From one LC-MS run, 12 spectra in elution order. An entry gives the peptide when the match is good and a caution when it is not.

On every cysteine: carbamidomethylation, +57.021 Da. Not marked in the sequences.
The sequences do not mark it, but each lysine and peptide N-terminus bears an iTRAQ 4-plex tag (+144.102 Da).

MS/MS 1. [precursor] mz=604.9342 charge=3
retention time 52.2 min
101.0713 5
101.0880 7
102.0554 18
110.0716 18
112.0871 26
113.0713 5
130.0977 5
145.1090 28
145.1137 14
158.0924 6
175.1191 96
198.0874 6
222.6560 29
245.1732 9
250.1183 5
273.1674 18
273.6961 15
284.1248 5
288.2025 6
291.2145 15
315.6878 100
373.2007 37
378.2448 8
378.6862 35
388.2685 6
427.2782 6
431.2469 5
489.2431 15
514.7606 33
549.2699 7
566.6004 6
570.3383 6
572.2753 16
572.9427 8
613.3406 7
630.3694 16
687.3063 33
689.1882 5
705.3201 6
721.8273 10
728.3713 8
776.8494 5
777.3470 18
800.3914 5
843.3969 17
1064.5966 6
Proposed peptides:
#1 QSEES(ph)PADDGELRR [99%]
Mods: phosphorylation on S5 | Chemical formula: C66[13C]3H114N22[15N]O32P | Calculated mass: 1811.7809 Da | Share of listed intensity explained: 71% | Bond coverage: 7 of 13 | Protein: Transcriptional regulator ATRX (Atrx, Q61687)
Annotation: 101.07: Imm-Q, 102.06: Imm-E, 112.09: Imm-R-NH3, 145.11: cleaved tag, 158.09: y1-NH3+, 175.12: y1+, 222.66: y3++, 245.17: a1+, 273.17: b1+, 284.12: PAD internal, 315.69: y5++, 373.20: y6++, 427.28: y3-NH3+, 489.24: b3+, 514.76: y9++, 549.27: y10-H3PO4++, 572.28: p-H3PO4+++, 613.34: y5-NH3+, 630.37: y5+, 687.31: b5-H3PO4+, 721.83: y13-H3PO4++, 728.37: y6-NH3+, 843.40: y7-NH3+

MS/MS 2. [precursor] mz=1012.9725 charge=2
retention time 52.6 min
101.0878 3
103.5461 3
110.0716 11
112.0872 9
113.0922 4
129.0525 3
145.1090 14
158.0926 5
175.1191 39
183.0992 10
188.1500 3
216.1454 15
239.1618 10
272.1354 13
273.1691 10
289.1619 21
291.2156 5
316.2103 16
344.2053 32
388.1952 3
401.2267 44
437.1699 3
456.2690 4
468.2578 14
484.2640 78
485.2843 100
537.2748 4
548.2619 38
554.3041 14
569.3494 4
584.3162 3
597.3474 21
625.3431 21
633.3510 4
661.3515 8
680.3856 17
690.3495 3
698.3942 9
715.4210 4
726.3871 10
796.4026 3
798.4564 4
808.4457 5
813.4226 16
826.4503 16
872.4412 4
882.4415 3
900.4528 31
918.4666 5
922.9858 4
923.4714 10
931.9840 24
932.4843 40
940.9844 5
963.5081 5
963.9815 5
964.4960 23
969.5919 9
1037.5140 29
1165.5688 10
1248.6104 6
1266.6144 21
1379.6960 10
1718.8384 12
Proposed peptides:
#1 AGAGM(ox)ITQHSSTAS(ph)PVNR [99%]
Mods: oxidation on M5 and phosphorylation on S14 | Chemical formula: C76[13C]3H134N26[15N]O31PS | Calculated mass: 2023.9268 Da | Share of listed intensity explained: 75% | Bond coverage: 9 of 17 | Protein: SAFB-like transcription modulator (Sltm, Q8CH25)
Annotation: 110.07: Imm-H, 112.09: Imm-R-NH3, 145.11: cleaved tag, 158.09: y1-NH3+, 175.12: y1+, 188.15: a1+, 216.15: b1+, 272.14: y2-NH3+, 273.17: b2+, 289.16: y2+, 316.21: a3+, 344.21: b3+, 401.23: b4+, 468.26: y4-NH3+, 484.26: b5-CH4SO+, 485.28: y4+, 548.26: b5+, 554.30: y5-H3PO4+, 597.35: b6-CH4SO+, 625.34: y6-H3PO4+, 633.35: a6+, 661.35: b6+, 690.35: y13-H3PO4++, 698.39: b7-CH4SO+, 726.39: y7-H3PO4+, 813.42: y8-H3PO4+, 826.45: b8-CH4SO+, 872.44: b8-H2O+, 900.45: y9-H3PO4+, 963.51: b9-CH4SO+, 963.98: p-H3PO4++, 1037.51: y10-H3PO4+, 1165.57: y11-H3PO4+, 1266.61: y12-H3PO4+, 1379.70: y13-H3PO4+

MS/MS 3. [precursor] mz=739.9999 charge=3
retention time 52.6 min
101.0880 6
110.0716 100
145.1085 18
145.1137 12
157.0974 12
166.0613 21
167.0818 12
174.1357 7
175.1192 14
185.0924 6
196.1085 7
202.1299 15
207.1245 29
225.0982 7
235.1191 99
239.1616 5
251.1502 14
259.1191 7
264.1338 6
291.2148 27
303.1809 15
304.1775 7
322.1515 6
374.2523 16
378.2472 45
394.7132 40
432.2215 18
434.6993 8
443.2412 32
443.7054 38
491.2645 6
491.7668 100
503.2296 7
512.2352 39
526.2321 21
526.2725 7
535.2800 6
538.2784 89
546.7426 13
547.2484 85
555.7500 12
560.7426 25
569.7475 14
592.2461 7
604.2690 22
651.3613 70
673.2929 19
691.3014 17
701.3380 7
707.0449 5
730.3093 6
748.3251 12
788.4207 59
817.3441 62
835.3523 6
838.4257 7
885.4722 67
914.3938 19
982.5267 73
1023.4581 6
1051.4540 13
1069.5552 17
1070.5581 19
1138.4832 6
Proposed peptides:
#1 GTEDGSGS(ph)PHSPPHLCSK [99%]
Mods: phosphorylation on S8 | Chemical formula: C83[13C]6H141N26[15N]2O34PS | Calculated mass: 2216.9765 Da | Share of listed intensity explained: 82% | Bond coverage: 15 of 17 | Protein: Serine/threonine-protein kinase WNK1 (Wnk1, P83741)
Annotation: 110.07: Imm-H, 145.11: cleaved tag, 157.10: SP-CO internal, 167.08: SP-H2O internal, 174.14: a1+, 185.09: SP internal, 202.13: b1+, 207.12: PH-CO internal, 225.10: HS internal, 235.12: PH internal, 251.15: HL internal, 291.21: y1+, 303.18: b2+, 322.15: PHS internal, 378.25: y2+, 394.71: y5++, 432.22: b3+, 443.24: y6++, 491.77: y7++, 526.23: b10-H3PO4++, 526.27: y8-H2O++, 535.28: y8++, 538.28: y3+, 547.25: b4+, 569.75: b11-H3PO4++, 604.27: b5+, 651.36: y4+, 673.29: b6-H2O+, 691.30: b6+, 730.31: b7-H2O+, 748.33: b7+, 788.42: y5+, 817.34: b8-H3PO4+, 885.47: y6+, 914.39: b9-H3PO4+, 982.53: y7+, 1051.45: b10-H3PO4+, 1069.56: y8+, 1070.56: y8+ M+1, 1138.48: b11-H3PO4+

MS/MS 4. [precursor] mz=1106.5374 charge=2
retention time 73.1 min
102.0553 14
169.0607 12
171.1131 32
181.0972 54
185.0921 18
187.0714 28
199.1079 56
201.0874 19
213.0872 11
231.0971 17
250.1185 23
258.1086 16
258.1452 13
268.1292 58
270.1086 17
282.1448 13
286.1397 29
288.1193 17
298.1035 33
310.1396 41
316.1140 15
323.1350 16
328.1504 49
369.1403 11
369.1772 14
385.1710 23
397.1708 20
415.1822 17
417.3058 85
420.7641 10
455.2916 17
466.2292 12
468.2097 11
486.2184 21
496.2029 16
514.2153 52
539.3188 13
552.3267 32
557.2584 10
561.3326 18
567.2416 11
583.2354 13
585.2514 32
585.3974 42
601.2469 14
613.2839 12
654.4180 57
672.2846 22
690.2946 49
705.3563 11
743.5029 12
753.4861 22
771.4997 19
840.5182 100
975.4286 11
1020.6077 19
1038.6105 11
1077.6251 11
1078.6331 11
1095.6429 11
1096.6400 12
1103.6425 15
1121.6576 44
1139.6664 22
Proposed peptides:
#1 KPASVS(ph)PTTPTSPTEGEAS [85%]
Mods: phosphorylation on S6 | Chemical formula: C85[13C]6H151N22[15N]2O37P | Calculated mass: 2211.0552 Da | Share of listed intensity explained: 55% | Bond coverage: 5 of 18 | Protein: Cytoplasmic dynein 1 light intermediate chain 1 (Dync1li1, Q8R1Q8)
Annotation: 102.06: Imm-E, 258.11: GEA internal, 258.15: ASV internal, 268.13: PTS-H2O internal, 286.14: PTS internal, 288.12: y3-H2O+, 298.10: EGE-H2O internal, 310.14: PTE-H2O internal, 316.11: EGE internal, 328.15: PTE internal, 385.17: PTEG internal, 415.18: SPTE internal, 417.31: b1+, 514.22: PTEGE internal, 585.25: PTEGEA internal, 585.40: b3+, 613.28: PTSPTE internal, 654.42: b4-H2O+, 672.28: y7-H2O+, 690.29: y7+, 743.50: a5+, 753.49: b5-H2O+, 771.50: b5+, 840.52: b6-H3PO4+, 975.43: y10+, 1139.67: b9-H3PO4+

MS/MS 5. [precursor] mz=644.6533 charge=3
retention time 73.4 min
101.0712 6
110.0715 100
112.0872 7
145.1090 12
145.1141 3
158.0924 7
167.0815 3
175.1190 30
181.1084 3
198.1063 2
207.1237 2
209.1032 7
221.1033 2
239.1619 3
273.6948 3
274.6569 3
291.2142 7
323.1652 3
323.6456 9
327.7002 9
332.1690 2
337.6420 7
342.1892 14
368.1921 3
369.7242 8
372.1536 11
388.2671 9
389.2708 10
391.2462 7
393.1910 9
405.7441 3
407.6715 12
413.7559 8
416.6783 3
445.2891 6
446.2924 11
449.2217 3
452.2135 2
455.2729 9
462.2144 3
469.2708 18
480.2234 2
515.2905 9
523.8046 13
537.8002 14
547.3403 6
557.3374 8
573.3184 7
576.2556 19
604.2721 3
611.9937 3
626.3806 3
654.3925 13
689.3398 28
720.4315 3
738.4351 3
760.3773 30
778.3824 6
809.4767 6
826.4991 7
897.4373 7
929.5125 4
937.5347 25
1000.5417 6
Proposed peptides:
#1 FKSSAQHALNS(ph)MSR [90%]
#2 FKSSAQHALNSMS(ph)R [5%]
The site of the modification is ambiguous.
Mods: phosphorylation on S11 | Chemical formula: C73[13C]6H131N24[15N]2O26PS | Calculated mass: 1930.9328 Da | Share of listed intensity explained: 59% | Bond coverage: 7 of 13 | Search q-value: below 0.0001 | Protein: C-X-C chemokine receptor type 4 (Cxcr4, P70658)
Annotation (top candidate): 101.07: Imm-Q, 110.07: Imm-H, 112.09: Imm-R-NH3, 145.11: cleaved tag, 158.09: y1-NH3+, 175.12: y1+, 181.11: HA-CO internal, 209.10: HA internal, 369.72: b4++, 393.19: y3+, 449.22: y8-H3PO4++, 462.21: y4-H3PO4+, 469.27: b6++, 537.80: b7++, 573.32: b8++, 576.26: y5-H3PO4+, 611.99: p-H3PO4+++, 689.34: y6-H3PO4+, 720.43: b4-H2O+, 738.44: b4+, 760.38: y7-H3PO4+, 809.48: b5+, 897.44: y8-H3PO4+, 937.53: b6+

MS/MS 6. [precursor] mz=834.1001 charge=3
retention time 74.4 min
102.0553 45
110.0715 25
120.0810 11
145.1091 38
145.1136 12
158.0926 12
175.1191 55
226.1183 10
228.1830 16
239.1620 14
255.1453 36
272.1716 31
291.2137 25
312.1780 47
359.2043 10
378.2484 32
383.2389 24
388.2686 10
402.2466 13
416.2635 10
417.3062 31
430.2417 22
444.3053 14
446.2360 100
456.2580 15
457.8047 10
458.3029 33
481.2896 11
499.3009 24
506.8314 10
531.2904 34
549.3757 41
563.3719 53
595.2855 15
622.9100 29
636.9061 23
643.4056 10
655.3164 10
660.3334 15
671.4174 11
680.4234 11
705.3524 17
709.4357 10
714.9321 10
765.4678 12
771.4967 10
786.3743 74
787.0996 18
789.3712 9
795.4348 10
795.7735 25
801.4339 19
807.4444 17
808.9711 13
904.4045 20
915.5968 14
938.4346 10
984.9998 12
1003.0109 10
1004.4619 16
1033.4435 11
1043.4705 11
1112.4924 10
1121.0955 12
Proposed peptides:
#1 KPEKPLFSS(ph)TSPQDSSPR [40%]
#2 KPEKPLFSSTS(ph)PQDSSPR [40%]
#3 KPEKPLFS(ph)STSPQDSSPR [15%]
The site of the modification is ambiguous.
Annotation (top candidate): 102.06: Imm-E, 120.08: Imm-F, 145.11: cleaved tag, 158.09: y1-NH3+, 175.12: y1+, 226.12: PQ internal, 255.15: y2-NH3+, 272.17: y2+, 359.20: y3+, 402.25: EK internal, 417.31: b1+, 446.24: y4+, 458.30: b4++, 481.29: PEK-H2O internal, 499.30: PEK internal, 506.83: b5++, 563.37: b6++, 636.91: b7++, 643.41: b3+, 671.42: b8-H2O++, 680.42: b8++, 709.44: PEKPL internal, 714.93: b9-H3PO4++, 786.37: y7+, 801.43: p-H3PO4+++, 808.97: b11-H3PO4++, 915.60: b4+, 1043.47: y10-H3PO4+

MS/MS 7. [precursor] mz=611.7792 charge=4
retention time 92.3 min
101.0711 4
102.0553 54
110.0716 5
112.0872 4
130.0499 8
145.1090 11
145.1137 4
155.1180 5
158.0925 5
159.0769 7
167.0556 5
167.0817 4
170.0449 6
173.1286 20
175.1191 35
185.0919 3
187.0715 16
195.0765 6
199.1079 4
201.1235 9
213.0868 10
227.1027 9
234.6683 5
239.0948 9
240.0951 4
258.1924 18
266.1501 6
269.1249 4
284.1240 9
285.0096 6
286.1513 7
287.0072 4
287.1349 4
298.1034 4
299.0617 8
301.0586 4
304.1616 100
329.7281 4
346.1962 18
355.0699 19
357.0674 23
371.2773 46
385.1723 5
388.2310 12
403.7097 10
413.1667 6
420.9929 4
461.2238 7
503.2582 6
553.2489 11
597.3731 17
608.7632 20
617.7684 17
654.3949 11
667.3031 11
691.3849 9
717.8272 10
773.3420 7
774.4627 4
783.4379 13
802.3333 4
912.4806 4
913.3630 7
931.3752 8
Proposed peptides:
#1 LLPEGEETVES(ph)DDDKDER [99%]
Mods: phosphorylation on S11 | Chemical formula: C92[13C]6H159N24[15N]2O44P | Calculated mass: 2443.0883 Da | Share of listed intensity explained: 70% | Bond coverage: 11 of 17 | Protein: UPF0690 protein C1orf52 homolog (Q9CWU4)
Annotation: 102.06: Imm-E, 112.09: Imm-R-NH3, 145.11: cleaved tag, 158.09: y1-NH3+, 159.08: EG-CO internal, 173.13: TV-CO internal, 175.12: y1+, 187.07: EG internal, 199.11: PE-CO internal, 201.12: TV internal, 227.10: PE internal, 258.19: b1+, 284.12: PEG internal, 286.15: y2-H2O+, 287.13: y2-NH3+, 304.16: y2+, 346.20: y4++, 371.28: b2+, 388.23: DK internal, 403.71: y5++, 413.17: PEGE internal, 461.22: y6++, 503.26: DDK internal, 553.25: y8-H3PO4++, 597.37: b4+, 617.77: y9-H3PO4++, 654.39: b5+, 667.30: y10-H3PO4++, 691.38: y4+, 717.83: y11-H3PO4++, 783.44: b6+, 912.48: b7+

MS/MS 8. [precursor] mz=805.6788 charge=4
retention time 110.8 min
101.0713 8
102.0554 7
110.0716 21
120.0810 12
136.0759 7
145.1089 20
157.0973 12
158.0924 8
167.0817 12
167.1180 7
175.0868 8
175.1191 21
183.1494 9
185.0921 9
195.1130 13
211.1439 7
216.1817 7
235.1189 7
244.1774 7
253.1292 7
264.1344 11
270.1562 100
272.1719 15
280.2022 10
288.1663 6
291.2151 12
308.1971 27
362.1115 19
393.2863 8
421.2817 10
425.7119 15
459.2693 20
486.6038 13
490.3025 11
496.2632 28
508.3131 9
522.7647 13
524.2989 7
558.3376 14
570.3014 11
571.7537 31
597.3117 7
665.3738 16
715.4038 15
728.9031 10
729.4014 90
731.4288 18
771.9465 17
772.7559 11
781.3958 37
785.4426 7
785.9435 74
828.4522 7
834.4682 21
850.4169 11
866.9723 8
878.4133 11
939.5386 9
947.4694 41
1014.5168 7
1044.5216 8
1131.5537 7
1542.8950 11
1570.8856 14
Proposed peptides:
#1 AKQDLRAEEQLPPLLSPPS(ph)PSTPHSR [99%]
Mods: phosphorylation on S19 | Chemical formula: C132[13C]6H228N39[15N]2O45P | Calculated mass: 3218.6693 Da | Share of listed intensity explained: 66% | Bond coverage: 11 of 25 | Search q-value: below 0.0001
Annotation: 101.07: Imm-Q, 102.06: Imm-E, 110.07: Imm-H, 145.11: cleaved tag, 157.10: SP-CO internal, 158.09: y1-NH3+, 167.08: SP-H2O internal, 167.12: PP-CO internal, 175.12: y1+, 183.15: LP-CO internal, 185.09: SP internal, 195.11: PP internal, 211.14: LP internal, 235.12: PH internal, 308.20: LPP internal, 362.11: PPS(ph) internal, 421.28: LPPL internal, 425.71: y8-H3PO4++, 486.60: b10+++, 496.26: y4+, 508.31: PPLLS internal, 522.76: y10-H3PO4++, 524.30: b11+++, 571.75: y10++, 597.31: y5+, 665.37: b9++, 729.40: b10++, 731.43: b4+, 781.40: y7+, 785.94: b11++, 834.47: b12++, 850.42: y8-H3PO4+, 939.54: b14++, 947.47: y9-H3PO4+, 1044.52: y10-H3PO4+, 1131.55: y11-H3PO4+, 1542.90: a11+, 1570.89: b11+

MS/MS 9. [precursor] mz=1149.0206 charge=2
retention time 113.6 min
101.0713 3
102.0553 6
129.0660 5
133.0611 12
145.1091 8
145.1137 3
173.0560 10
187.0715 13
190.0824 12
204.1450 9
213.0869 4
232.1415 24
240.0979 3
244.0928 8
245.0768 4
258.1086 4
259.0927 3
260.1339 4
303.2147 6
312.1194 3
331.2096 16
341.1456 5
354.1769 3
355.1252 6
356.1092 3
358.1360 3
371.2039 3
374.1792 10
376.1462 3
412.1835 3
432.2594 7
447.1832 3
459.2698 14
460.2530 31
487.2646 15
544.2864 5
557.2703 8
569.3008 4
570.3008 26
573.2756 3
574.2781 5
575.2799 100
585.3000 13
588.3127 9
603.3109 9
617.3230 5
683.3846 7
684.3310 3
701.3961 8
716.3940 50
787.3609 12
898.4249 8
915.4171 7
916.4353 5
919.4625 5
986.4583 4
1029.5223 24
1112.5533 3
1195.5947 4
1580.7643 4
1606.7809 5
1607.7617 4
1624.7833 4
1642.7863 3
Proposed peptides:
#1 SVEDPDQATT(ph)PTDVRDVDL [90%]
#2 SVEDPDQAT(ph)TPTDVRDVDL [5%]
The site of the modification is ambiguous.
Mods: phosphorylation on T10 | Chemical formula: C89[13C]3H150N24[15N]O41P | Calculated mass: 2296.0230 Da | Share of listed intensity explained: 58% | Bond coverage: 10 of 18 | Protein: G1/S-specific cyclin-D2 (Ccnd2, P30280)
Annotation (top candidate): 101.07: Imm-Q, 102.06: Imm-E, 145.11: cleaved tag, 204.15: a1+, 213.09: DP internal, 232.14: b1+, 244.09: DQ internal, 245.08: ED internal, 303.21: a2+, 331.21: b2+, 341.15: PDQ internal, 371.20: DVR internal, 412.18: PDQA internal, 432.26: a3+, 460.25: b3+, 557.27: b4-H2O+, 569.30: PTDVR internal, 575.28: b4+, 617.32: y5+, 684.33: PTDVRD internal, 716.39: y6+, 787.36: b6+, 915.42: b7+, 986.46: b8+, 1029.52: y9+, 1112.55: y10-H3PO4+, 1624.78: y15-H3PO4+

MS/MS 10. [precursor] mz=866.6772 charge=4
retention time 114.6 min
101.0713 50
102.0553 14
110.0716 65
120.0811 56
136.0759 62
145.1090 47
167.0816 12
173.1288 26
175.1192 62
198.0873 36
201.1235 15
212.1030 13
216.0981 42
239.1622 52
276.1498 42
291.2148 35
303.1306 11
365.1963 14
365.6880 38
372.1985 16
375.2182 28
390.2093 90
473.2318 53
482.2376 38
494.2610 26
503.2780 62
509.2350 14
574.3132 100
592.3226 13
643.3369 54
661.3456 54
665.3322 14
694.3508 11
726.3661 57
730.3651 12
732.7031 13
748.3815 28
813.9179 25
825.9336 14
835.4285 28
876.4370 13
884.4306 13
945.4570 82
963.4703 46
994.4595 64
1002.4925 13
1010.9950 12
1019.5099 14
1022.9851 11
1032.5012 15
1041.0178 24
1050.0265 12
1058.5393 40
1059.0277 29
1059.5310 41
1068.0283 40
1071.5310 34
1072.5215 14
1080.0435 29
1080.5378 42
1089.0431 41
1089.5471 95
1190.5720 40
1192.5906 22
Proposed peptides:
#1 MVQASSQSLLPPAQDRPRS(ph)PVPSAFSDQSR [90%]
Mods: phosphorylation on S19 | Chemical formula: C141[13C]3H236N44[15N]O50PS | Calculated mass: 3462.6837 Da | Share of listed intensity explained: 59% | Bond coverage: 12 of 29 | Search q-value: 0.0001 | Protein: Serine/arginine repetitive matrix protein 2 (Srrm2, Q8BTI8)
Annotation: 101.07: Imm-Q, 120.08: Imm-F, 145.11: cleaved tag, 173.13: SL-CO internal, 175.12: y1+, 198.09: SQ-H2O internal, 201.12: SL internal, 216.10: SQ internal, 276.15: b1+, 303.13: SSQ internal, 372.20: y3-H2O+, 375.22: b2+, 390.21: y3+, 503.28: b3+, 509.24: PPAQD internal, 574.31: b4+, 643.34: b5-H2O+, 661.35: b5+, 665.33: PPAQDR internal, 730.37: b6-H2O+, 748.38: b6+, 876.44: b7+, 945.46: b8-H2O+, 963.47: b8+, 994.46: y9+, 1058.54: b9-H2O+, 1059.53: b9-NH3+, 1089.04: y20-H3PO4++, 1089.55: y20-H3PO4++ M+1, 1190.57: y11+

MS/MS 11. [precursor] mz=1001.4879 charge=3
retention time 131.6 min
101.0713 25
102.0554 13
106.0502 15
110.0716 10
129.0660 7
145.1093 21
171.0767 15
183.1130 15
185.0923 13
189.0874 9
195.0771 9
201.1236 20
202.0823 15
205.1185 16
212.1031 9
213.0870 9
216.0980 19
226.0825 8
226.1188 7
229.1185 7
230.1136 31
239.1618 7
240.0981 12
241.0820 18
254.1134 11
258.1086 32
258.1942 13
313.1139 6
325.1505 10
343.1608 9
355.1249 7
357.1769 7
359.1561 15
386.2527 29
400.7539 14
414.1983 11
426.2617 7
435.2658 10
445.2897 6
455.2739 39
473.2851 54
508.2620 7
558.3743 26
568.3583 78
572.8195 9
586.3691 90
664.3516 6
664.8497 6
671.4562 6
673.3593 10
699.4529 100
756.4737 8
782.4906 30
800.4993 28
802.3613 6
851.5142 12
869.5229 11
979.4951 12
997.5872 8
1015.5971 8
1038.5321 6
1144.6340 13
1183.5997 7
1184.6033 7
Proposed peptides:
#1 LQSLLTSQENSSTTS(ph)PARNSLTQEVS [25%]
#2 LQSLLTSQENSSTTSPARNS(ph)LTQEVS [20%]
#3 LQSLLTSQENSSTTSPARNSLT(ph)QEVS [15%]
#4 LQSLLTSQENS(ph)STTSPARNSLTQEVS [10%]
The site of the modification is ambiguous.
Annotation (top candidate): 101.07: Imm-Q, 102.06: Imm-E, 106.05: y1+, 145.11: cleaved tag, 171.08: TS-H2O internal, 183.11: SL-H2O internal, 189.09: TS internal, 201.12: SL internal, 202.08: NS internal, 205.12: y2+, 212.10: TQ-H2O internal, 216.10: QS internal, 229.12: EV internal, 230.11: TQ internal, 240.10: QE-H2O internal, 258.11: QE internal, 258.19: b1+, 357.18: QEV internal, 359.16: TQE internal, 386.25: b2+, 445.29: a3+, 455.27: b3-H2O+, 473.29: b3+, 508.26: y9-H2O++, 558.37: a4+, 568.36: b4-H2O+, 586.37: b4+, 671.46: a5+, 699.45: b5+, 782.49: b6-H2O+, 800.50: b6+, 869.52: b7-H2O+, 997.59: b8-H2O+, 1015.60: b8+, 1144.63: b9+, 1183.60: y11-H2O+, 1184.60: y11-NH3+

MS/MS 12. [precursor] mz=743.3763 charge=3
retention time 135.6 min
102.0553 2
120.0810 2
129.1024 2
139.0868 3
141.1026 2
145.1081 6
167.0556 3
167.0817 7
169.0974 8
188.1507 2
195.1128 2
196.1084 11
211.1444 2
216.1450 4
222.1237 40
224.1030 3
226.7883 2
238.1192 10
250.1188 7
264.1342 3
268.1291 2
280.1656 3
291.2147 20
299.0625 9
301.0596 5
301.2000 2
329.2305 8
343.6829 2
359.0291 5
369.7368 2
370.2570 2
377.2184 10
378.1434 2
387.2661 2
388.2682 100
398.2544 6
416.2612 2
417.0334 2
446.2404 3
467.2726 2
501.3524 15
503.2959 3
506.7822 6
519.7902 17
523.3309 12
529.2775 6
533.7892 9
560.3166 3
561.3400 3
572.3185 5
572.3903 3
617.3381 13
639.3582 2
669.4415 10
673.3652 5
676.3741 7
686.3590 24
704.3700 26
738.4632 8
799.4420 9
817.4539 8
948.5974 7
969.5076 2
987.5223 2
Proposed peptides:
#1 ALSSGGSITS(ph)PPLS(ph)PALPK [85%]
#2 ALSSGGSIT(ph)SPPLS(ph)PALPK [10%]
The site of the modification is ambiguous.
Mods: phosphorylation on S10 and phosphorylation on S14 | Chemical formula: C87[13C]6H160N22[15N]2O34P2 | Calculated mass: 2227.1146 Da | Share of listed intensity explained: 63% | Bond coverage: 14 of 18 | Protein: GRB10-interacting GYF protein 2 (Gigyf2, Q6Y7W8)
Annotation (top candidate): 141.10: PA-CO internal, 145.11: cleaved tag, 169.10: PA internal, 188.15: a1+, 195.11: PP internal, 211.14: PL internal, 216.15: b1+, 291.21: y1+, 329.23: b2+, 369.74: y6-H3PO4++, 370.26: y2-H2O+, 378.14: PLS(ph) internal, 388.27: y2+, 398.25: b3-H2O+, 416.26: b3+, 501.35: y3+, 503.30: b4+, 523.33: y9-H3PO4++, 560.32: b5+, 572.32: y9++, 572.39: y4+, 617.34: b6+, 669.44: y5+, 676.37: a7+, 686.36: b7-H2O+, 704.37: b7+, 738.46: y6-H3PO4+, 799.44: b8-H2O+, 817.45: b8+, 948.60: y8-H3PO4+, 987.52: b10-H3PO4+

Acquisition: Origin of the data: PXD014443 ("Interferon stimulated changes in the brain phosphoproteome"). Species: Mus musculus. Recorded for this sample: material: primary astrocytes; extract: singly phosphorylated peptides; fraction: 2. The protein sample was treated with trypsin for digestion. Data acquired on Q Exactive.